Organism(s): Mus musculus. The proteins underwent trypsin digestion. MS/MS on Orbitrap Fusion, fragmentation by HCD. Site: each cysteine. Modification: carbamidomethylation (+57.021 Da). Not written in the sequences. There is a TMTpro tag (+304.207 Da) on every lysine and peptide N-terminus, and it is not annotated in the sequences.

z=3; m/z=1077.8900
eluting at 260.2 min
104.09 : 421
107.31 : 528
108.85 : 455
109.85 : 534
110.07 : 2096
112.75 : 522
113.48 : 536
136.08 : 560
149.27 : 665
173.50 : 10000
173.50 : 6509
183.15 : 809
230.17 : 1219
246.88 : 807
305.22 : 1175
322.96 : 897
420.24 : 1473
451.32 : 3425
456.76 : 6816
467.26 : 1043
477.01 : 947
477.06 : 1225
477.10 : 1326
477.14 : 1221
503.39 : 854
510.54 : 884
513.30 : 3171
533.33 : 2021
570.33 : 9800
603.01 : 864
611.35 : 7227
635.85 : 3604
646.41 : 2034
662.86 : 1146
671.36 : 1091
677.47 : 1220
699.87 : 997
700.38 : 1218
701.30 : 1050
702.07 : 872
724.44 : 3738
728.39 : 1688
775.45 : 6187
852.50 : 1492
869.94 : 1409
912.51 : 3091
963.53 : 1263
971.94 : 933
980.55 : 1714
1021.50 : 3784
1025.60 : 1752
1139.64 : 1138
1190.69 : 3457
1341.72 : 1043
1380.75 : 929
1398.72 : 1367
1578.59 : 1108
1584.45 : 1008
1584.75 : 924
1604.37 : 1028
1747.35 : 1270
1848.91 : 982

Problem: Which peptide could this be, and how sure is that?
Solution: DIIEHLNMAGGPADTSDPLQQICK
Certainty: secure, 99%

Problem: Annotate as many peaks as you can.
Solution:
y1 +K: 451.32
y2 +C: 611.35
y3 +I: 724.44
y4 +Q: 852.50
y5 +Q: 980.55
y7 +PL: 1190.69
b1 +D: 420.24
b2 +I: 533.33
b3 +I: 646.41
b4 +E: 775.45
b5 +H: 912.51
b5++: 456.76
b6 +L: 1025.60
b6++: 513.30
b7 +N: 1139.64
b7++: 570.33
b8++ +M: 635.85
b9 +A: 1341.72
b9++: 671.36
b10++ +G: 699.87
b11++ +G: 728.39
b14++ +PAD: 869.94
b17++ +TSD: 1021.50
y5-NH3: 963.53
int PLQQ: 467.26
imm(H): 110.07
intact tag: 305.22
b10++ isotope: 700.38

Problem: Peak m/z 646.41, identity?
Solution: The peak at m/z 646.41 belongs to b3, i.e. the first 3 residues (DII), charge 1+.

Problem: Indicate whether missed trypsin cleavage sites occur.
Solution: None.